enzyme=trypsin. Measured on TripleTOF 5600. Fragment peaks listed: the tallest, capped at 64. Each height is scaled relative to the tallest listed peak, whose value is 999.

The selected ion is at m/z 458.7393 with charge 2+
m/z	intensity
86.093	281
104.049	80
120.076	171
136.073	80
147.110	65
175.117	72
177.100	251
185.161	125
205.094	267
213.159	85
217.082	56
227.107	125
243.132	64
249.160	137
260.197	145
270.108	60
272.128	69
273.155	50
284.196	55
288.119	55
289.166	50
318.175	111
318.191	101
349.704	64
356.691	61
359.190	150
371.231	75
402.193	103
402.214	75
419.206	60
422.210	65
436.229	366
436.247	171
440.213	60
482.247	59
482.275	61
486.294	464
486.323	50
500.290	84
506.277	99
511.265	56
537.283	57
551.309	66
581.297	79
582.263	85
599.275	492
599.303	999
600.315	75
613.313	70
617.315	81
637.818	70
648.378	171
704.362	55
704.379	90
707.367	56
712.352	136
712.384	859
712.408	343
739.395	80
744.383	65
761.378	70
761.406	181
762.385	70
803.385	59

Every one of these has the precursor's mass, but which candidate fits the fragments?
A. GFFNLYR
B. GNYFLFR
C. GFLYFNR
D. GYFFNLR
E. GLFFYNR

Final answer: C, GFLYFNR. Matching the b and y ions to the spectrum gives 4 for A, 1 for B, 7 for C, 1 for D and 3 for E.

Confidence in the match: 0.99
Annotation: 175.117 y1; 289.166 y2; 436.229 y3; 599.303 y4; 712.384 y5; 356.691 y5^2+; 205.094 b2; 419.206 y3-17; 582.263 y4-17; 177.100 a2; 136.073 immonium Y